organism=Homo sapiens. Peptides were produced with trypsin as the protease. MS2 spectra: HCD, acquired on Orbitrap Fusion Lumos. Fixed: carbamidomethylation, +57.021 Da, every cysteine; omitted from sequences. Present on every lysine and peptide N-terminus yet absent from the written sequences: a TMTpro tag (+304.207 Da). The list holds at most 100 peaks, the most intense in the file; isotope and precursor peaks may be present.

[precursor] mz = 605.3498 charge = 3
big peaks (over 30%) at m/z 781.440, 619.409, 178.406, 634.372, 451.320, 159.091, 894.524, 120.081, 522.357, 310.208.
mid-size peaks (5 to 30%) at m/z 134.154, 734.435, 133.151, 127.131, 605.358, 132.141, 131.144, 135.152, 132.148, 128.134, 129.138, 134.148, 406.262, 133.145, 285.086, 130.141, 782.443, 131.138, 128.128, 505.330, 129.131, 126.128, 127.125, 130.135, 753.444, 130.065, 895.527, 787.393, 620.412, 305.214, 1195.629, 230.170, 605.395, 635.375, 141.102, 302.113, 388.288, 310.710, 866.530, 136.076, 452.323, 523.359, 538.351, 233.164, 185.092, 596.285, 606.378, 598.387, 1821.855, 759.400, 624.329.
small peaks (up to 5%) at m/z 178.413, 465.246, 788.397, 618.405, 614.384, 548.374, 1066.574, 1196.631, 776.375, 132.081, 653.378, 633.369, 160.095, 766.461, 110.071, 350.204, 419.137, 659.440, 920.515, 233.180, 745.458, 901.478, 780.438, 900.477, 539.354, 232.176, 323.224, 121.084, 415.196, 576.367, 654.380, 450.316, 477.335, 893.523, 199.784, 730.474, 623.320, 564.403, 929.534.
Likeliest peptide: TVEFLWDPAK
Estimated probability: 99%
Mods: only the fixed ones
Error: +0.2 ppm
Intensity explained: 76%
Cleavages seen: 9 of 9
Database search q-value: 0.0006
Protein: Alpha-globin transcription factor CP2 (TFCP2, Q12800)
Residues: 172-181
Organism: Homo sapiens
Measured neutral mass: 1813.028 Da
Specificity: one end was not made by the enzyme
Order not fixed by the main ion series: none
Fragment matches: Imm-F at 120.08 | Imm-F iso1 at 121.08 | reporter at 126.13 | reporter at 127.13 | reporter at 127.13 | reporter at 128.13 | reporter at 128.13 | reporter at 129.13 | reporter at 129.14 | reporter at 130.14 | reporter at 130.14 | reporter at 131.14 | reporter at 131.14 | reporter at 132.14 | reporter at 132.15 | reporter at 133.15 | reporter at 133.15 | reporter at 134.15 | reporter at 134.15 | reporter at 135.15 | Imm-W at 159.09 | Imm-W iso1 at 160.10 | internal-WD at 302.11 | intact tag at 305.21 | y3^2 at 310.21 | y3^2 iso1 at 310.71 | b1 at 406.26 | internal-LWD at 415.20 | y1 at 451.32 | y1 iso1 at 452.32 | a2 at 477.34 | b2 at 505.33 | y2 at 522.36 | y2 iso1 at 523.36 | y3 at 619.41 | y3 iso1 at 620.41 | b3 at 634.37 | b3 iso1 at 635.38 | y4 at 734.44 | a4 at 753.44 | b4 at 781.44 | b4 iso1 at 782.44 | a5 at 866.53 | b5 at 894.52 | b5 iso1 at 895.53 | y5 at 920.52 | b7 at 1195.63 | b7 iso1 at 1196.63